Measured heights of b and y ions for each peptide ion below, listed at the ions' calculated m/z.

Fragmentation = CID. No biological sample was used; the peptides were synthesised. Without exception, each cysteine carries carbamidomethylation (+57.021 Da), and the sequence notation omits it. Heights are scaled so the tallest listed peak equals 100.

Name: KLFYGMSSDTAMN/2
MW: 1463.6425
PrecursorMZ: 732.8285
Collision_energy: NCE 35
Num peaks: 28
242.186 2 b2
264.101 15 y2
335.138 5 y3
370.694 1 b6^2+
389.255 13 b3
414.210 1 b7^2+
436.186 3 y4
515.239 5 b9^2+
551.213 3 y5
552.318 24 b4
565.763 5 b10^2+
601.282 47 b11^2+
609.340 19 b5
638.245 17 y6
666.802 100 b12^2+
725.277 13 y7
740.380 30 b6
827.412 16 b7
856.318 5 y8
913.339 20 y9
914.444 12 b8
1029.471 12 b9
1076.402 27 y10
1130.519 21 b10
1201.556 67 b11
1223.471 9 y11
1332.596 50 b12
1336.555 3 y12

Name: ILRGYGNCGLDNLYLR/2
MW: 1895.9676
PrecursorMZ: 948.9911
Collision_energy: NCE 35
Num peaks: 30
383.277 3 b3
451.266 3 y3
564.350 3 y4
603.361 2 b5
610.298 3 b11^2+
660.383 3 b6
667.320 2 b12^2+
678.393 89 y5
723.862 3 b13^2+
757.856 1 y13^2+
774.426 4 b7
793.420 5 y6
805.393 1 b14^2+
835.907 3 y14^2+
892.449 4 y15^2+
906.504 4 y7
934.456 3 b8
963.526 5 y8
991.478 2 b9
1104.562 4 b10
1123.556 5 y9
1219.589 100 b11
1237.599 4 y10
1294.621 9 y11
1333.632 5 b12
1446.716 6 b13
1457.684 3 y12
1514.706 15 y13
1609.779 5 b14
1722.863 8 b15

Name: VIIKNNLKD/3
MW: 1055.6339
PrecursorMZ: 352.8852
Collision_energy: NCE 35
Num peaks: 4
213.160 8 b2
366.206 1 y6^2+
422.748 100 y7^2+
479.290 11 y8^2+

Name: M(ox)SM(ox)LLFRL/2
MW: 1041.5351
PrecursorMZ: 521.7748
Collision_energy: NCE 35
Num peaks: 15
235.075 9 b2
288.203 39 y2
382.110 17 b3
404.741 5 y6^2+
435.271 64 y3
448.257 3 y7^2+
456.228 100 b7^2+
495.194 18 b4
548.355 27 y4
608.278 23 b5
661.440 22 y5
755.347 15 b6
808.475 18 y6
895.507 4 y7
911.448 8 b7

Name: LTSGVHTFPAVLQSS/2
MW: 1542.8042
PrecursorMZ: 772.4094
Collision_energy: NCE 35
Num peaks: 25
321.140 7 y3
434.225 16 y4
506.267 1 b10^2+
533.293 5 y5
555.801 17 b11^2+
595.320 3 b6
604.330 2 y6
612.343 30 b12^2+
621.828 3 y12^2+
665.344 5 y13^2+
676.372 82 b13^2+
696.367 4 b7
701.383 37 y7
719.888 80 b14^2+
843.436 37 b8
848.451 3 y8
940.489 2 b9
949.499 1 y9
1011.526 19 b10
1086.558 3 y10
1110.594 100 b11
1223.678 44 b12
1242.648 1 y12
1329.680 1 y13
1351.737 5 b13